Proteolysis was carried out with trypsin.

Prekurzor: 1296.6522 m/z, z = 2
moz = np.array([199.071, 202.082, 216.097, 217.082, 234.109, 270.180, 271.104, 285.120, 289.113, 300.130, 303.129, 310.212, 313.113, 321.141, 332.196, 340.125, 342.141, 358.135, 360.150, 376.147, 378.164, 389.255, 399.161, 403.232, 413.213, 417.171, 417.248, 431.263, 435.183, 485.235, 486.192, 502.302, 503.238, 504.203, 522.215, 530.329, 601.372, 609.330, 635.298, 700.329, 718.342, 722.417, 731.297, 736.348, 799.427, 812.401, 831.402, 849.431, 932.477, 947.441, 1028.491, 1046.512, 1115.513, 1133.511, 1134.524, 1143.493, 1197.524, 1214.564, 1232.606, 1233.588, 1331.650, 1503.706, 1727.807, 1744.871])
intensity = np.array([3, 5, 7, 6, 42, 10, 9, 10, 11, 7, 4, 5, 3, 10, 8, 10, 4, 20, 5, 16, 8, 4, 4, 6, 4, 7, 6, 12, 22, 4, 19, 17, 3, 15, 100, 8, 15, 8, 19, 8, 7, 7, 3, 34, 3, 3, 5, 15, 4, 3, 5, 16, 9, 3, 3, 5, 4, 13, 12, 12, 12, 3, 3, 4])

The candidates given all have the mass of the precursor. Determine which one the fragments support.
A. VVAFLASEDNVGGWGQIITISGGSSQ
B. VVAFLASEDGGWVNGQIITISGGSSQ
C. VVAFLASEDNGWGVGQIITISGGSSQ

The peptide is VVAFLASEDGGWVNGQIITISGGSSQ (B). In terms of matched b and y ions, the counts are 14 for A, 16 for B and 14 for C.

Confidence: firm
Identified fragments: 202.082: internal-SGG; 216.097: y2-H2O+; 217.082: y2-NH3+; 234.109: y2+; 270.180: b3+; 289.113: internal-SGGS; 300.130: internal-NGQ; 303.129: y3-H2O+; 321.141: y3+; 332.196: internal-AFL; 360.150: y4-H2O+; 378.164: y4+; 389.255: a4+; 403.232: internal-AFLA; 413.213: internal-NGQI; 417.171: y5-H2O+; 417.248: b4+; 431.263: internal-VAFL; 435.183: y5+; 504.203: y6-H2O+; 522.215: y6+; 530.329: b5+; 601.372: b6+; 635.298: y7+; 718.342: y8-H2O+; 736.348: y8+; 799.427: b8-H2O+; 849.431: y9+; 932.477: b9+; 1028.491: b11-H2O+; 1046.512: b11+; 1214.564: b12-H2O+; 1232.606: b12+; 1331.650: b13+